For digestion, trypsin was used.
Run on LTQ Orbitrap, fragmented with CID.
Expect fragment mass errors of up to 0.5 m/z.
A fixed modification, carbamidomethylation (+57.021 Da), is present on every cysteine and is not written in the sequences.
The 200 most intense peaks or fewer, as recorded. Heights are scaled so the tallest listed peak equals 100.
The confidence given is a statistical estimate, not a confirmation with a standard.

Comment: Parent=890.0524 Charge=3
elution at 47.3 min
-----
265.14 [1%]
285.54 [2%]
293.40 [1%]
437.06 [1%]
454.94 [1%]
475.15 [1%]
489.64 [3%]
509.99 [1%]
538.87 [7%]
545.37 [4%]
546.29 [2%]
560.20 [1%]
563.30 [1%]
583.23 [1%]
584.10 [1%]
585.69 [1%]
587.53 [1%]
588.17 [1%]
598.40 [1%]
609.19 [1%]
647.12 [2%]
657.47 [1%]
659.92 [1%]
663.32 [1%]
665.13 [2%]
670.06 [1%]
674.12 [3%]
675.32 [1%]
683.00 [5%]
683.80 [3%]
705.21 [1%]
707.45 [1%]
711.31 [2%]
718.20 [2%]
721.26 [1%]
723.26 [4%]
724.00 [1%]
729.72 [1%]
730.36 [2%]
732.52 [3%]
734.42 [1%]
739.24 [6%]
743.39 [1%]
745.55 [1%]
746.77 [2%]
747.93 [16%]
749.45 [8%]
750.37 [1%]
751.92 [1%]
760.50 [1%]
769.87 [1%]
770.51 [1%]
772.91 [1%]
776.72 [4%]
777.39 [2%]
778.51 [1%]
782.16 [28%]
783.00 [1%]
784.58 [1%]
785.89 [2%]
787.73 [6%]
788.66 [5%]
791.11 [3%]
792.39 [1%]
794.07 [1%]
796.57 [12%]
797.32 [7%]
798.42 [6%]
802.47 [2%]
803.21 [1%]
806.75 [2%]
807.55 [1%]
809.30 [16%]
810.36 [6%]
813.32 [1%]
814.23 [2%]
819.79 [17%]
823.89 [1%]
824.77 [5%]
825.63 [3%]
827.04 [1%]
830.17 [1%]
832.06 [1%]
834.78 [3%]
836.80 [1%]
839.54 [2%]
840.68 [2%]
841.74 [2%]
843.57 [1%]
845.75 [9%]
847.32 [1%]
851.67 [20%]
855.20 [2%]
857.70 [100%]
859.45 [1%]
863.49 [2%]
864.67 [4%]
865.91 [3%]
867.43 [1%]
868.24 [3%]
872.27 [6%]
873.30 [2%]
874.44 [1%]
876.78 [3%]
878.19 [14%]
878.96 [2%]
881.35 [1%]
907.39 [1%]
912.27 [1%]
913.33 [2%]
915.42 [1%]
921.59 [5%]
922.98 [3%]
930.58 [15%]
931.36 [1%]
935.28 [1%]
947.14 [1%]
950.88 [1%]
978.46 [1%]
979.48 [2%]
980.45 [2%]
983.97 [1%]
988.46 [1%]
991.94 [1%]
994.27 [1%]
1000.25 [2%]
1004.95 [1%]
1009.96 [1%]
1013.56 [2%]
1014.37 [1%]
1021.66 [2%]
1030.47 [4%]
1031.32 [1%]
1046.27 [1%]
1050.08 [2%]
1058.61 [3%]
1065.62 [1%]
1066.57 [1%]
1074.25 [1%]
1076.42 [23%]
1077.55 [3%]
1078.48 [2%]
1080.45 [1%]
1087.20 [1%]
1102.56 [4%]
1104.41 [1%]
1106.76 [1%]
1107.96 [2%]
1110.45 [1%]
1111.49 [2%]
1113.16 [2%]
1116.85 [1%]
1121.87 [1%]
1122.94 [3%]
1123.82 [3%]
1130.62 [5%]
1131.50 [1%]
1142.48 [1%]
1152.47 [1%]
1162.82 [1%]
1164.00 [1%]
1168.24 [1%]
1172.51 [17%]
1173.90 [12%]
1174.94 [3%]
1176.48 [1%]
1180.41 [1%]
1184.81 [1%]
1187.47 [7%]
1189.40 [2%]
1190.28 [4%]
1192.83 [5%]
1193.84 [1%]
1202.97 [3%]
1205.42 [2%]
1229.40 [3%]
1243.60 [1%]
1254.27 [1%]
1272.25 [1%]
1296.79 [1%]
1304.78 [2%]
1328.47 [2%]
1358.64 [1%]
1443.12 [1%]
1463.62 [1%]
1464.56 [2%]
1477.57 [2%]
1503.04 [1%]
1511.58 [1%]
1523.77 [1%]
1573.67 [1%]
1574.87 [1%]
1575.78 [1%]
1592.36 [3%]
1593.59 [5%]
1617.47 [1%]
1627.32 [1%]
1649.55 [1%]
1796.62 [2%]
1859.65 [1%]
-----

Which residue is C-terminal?
Lysine, symbol K.

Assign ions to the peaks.
538.87 [y10++], 545.37 [y5], 732.52 [b14++], 747.93 [b15-H3PO4++], 796.57 [b16-H3PO4++ or b15++], 809.30 [y7], 810.36 [y7 13C], 824.77 [b17-H3PO4++], 845.75 [b16++], 855.20 [b9], 857.70 [p-H3PO4+++], 930.58 [b18++], 979.48 [y9], 980.45 [y9 13C], 1013.56 [b20-H3PO4++], 1076.42 [y10], 1077.55 [y10 13C], 1130.62 [y21++], 1173.90 [y22++]

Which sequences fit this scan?
S[+79.9663]PGSGSQSSGWHEVEPGLPS[+79.9663]PSTLK
Reliability: 85%
Runners-up: SPGS[+79.9663]GSQSSGWHEVEPGLPS[+79.9663]PSTLK, 5%
Too few site-determining ions to place the modification firmly.

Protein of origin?
Nuclear factor 1 A-type (Nfia, Q02780), residues 323 to 347.

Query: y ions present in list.
y5, y7, y9, y10, y21 and y22.

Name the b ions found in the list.
b9, b14, b16 and b18.